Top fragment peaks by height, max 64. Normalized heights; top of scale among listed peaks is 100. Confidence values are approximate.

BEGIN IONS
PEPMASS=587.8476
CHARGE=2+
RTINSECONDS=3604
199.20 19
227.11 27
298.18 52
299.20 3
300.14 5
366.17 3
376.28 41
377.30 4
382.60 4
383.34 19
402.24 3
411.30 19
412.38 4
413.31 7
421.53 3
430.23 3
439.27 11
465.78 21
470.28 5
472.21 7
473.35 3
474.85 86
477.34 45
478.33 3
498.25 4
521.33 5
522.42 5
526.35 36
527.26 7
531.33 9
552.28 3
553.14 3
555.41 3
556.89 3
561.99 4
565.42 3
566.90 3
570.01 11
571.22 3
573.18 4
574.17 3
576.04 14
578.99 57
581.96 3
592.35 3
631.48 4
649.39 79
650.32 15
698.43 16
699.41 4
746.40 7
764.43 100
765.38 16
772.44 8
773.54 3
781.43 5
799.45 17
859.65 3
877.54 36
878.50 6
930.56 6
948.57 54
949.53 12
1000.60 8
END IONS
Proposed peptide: IIALDGDTK(tmt)
Probability correct: 99%
Competing matches: none found
Mods: a TMT 6/10/11-plex tag on K9; Calculated mass: 1173.6808 Da; Intensity explained: 83%; Cleavages seen: 8 of 8; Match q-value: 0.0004; Source protein: Transketolase (TKT, P29401); Residues: 335-343
Marked peaks:
mz,ion
199.20,a2
227.11,b2
298.18,b3
376.28,y1
377.30,y1 isotope
411.30,b4
412.38,b4 isotope
439.27,y6^2+
465.78,y7-18^2+
474.85,y7^2+
477.34,y2
478.33,y2 isotope
526.35,b5
527.26,b5 isotope
531.33,y8^2+
555.41,a6
565.42,b6-18
578.99,p-18^2+
592.35,y3
649.39,y4
650.32,y4 isotope
698.43,b7
699.41,b7 isotope
746.40,y5-18
764.43,y5
765.38,y5 isotope
781.43,b8-18
799.45,b8
877.54,y6
878.50,y6 isotope
930.56,y7-18
948.57,y7
949.53,y7 isotope

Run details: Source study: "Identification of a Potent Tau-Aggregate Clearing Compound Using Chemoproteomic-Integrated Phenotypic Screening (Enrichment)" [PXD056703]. This one is from Homo sapiens. Digestion protease: trypsin. Instrument and fragmentation method: Orbitrap Fusion Lumos, CID. MS2 resolution: low (0.5 m/z tolerance).